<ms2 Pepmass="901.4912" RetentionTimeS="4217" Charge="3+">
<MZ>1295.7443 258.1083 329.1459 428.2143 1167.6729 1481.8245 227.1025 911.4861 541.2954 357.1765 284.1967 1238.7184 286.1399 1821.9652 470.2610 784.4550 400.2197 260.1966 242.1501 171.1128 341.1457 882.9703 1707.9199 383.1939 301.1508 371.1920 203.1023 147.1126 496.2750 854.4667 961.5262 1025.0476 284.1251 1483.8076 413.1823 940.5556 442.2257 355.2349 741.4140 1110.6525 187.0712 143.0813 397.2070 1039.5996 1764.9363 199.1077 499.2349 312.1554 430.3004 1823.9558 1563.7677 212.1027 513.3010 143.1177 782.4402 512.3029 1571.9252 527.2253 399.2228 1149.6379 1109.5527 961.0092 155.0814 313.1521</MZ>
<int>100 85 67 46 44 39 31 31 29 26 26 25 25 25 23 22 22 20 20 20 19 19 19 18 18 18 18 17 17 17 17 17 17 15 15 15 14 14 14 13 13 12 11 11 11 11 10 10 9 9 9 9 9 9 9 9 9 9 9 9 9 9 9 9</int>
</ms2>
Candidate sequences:
1. AADAVLLGAVGGPEWGAGAVRPEQGLLK | 99%
Modified residues: none
Chemical formula: C121H196N34O36
Bonds covered: 20 of 27
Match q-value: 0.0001
Taxon: Madurella mycetomatis
Stretches of unproven order: G8-A9, P13-E14, A19-V20, P22-Q24, G25-L26
Identified fragments: [(143.0813, "b2"), (143.1177, "internal-AV-CO"), (147.1126, "y1"), (155.0814, "internal-GP"), (171.1128, "internal-AV"), (187.0712, "internal-AD"), (199.1077, "internal-PE-CO"), (212.1027, "internal-GGP"), (227.1025, "internal-PE"), (242.1501, "internal-LGA"), (258.1083, "b3"), (260.1966, "y2"), (284.1251, "internal-GPE"), (284.1967, "internal-AVL"), (286.1399, "internal-DAV"), (301.1508, "a4"), (329.1459, "b4"), (341.1457, "internal-GGPE"), (355.2349, "internal-LLGA"), (357.1765, "internal-ADAV"), (399.2228, "internal-DAVL"), (400.2197, "a5"), (413.1823, "internal-PEW"), (428.2143, "b5"), (430.3004, "y4"), (513.3010, "a6"), (541.2954, "b6"), (741.4140, "y14(2+)"), (782.4402, "b9"), (784.4550, "y7"), (854.4667, "y16(2+)"), (882.9703, "y17(2+)"), (911.4861, "y18(2+)"), (940.5556, "y8"), (961.0092, "y19(2+)"), (1025.0476, "y21(2+)"), (1110.6525, "y10"), (1167.6729, "y11"), (1238.7184, "y12"), (1295.7443, "y13"), (1481.8245, "y14"), (1707.9199, "y16"), (1764.9363, "y17"), (1821.9652, "y18")]

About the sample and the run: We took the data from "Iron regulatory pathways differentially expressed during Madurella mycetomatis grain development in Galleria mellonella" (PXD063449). organism=Madurella mycetomatis. Conditions of this sample: strain: MM55; material: mycelia; treatment: iron limitation; time: 7 days; medium: iron-deplete yeast nitrogen base with glucose and glutamine, pH 6.5; extract: SDS lysate, FASP tryptic digest. The sample was digested using trypsin. Spectra were acquired by HCD fragmentation; the instrument was Q Exactive.